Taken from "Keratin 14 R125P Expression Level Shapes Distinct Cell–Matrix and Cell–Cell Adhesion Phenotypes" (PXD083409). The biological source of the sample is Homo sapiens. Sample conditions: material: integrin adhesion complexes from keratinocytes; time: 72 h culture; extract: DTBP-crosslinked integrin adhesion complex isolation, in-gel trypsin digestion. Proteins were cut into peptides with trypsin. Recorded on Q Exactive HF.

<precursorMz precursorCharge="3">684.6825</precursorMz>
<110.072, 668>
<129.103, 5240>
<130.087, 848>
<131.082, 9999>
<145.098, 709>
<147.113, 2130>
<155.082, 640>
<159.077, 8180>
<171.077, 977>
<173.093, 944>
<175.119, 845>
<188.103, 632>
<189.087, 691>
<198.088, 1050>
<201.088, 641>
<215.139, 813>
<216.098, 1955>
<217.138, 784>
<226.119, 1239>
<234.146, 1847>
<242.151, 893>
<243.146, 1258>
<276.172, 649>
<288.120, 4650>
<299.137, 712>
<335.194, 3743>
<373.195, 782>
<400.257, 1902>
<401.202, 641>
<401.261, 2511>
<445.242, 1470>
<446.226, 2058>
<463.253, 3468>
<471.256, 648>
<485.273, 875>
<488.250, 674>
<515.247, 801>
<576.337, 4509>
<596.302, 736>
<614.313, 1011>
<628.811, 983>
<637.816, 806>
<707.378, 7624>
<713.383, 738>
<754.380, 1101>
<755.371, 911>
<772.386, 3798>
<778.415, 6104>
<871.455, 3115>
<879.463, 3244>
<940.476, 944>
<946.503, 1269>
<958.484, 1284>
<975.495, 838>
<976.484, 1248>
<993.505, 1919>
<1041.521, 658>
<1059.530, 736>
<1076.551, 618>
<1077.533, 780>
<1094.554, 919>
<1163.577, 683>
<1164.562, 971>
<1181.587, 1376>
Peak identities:
147.113  y1+
234.146  y2+
335.194  y3+
463.253  y4+
576.337  y5+
707.378  y6+
778.415  y7+
879.463  y8+
993.505  y9+
1094.554  y10+
1181.587  y11+
159.077  b2+
288.120  b3+
401.202  b4+
515.247  b5+
772.386  b7+
871.455  b8+
958.484  b9+
1059.530  b10+
637.816  b12++
129.103  y1-H2O+
130.087  y1-NH3+
445.242  y4-H2O+
446.226  y4-NH3+
975.495  y9-H2O+
976.484  y9-NH3+
488.250  y9-H2O++
1076.551  y10-H2O+
1077.533  y10-NH3+
1163.577  y11-H2O+
1164.562  y11-NH3+
754.380  b7-H2O+
940.476  b9-H2O+
1041.521  b10-H2O+
628.811  b12-H2O++
131.082  a2+
145.098  internal-TA-CO
155.082  internal-TA-H2O
171.077  internal-ST-H2O
173.093  internal-TA
188.103  internal-TN-CO
189.087  internal-ST
198.088  internal-TN-H2O
201.088  internal-AE
216.098  internal-TN
242.151  internal-IQ
243.146  internal-NK
471.256  internal-NKEV
485.273  internal-ELNK
Best match: SAELNKEVSTNTAMIQTSK (confidence 0.99)
Modifications: none
Precursor mass error: +2.5 ppm
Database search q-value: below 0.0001
Source protein: Keratin, type I cytoskeletal 13 (KRT13, P13646)
Taxon: Homo sapiens
Neutral mass: 2051.026 Da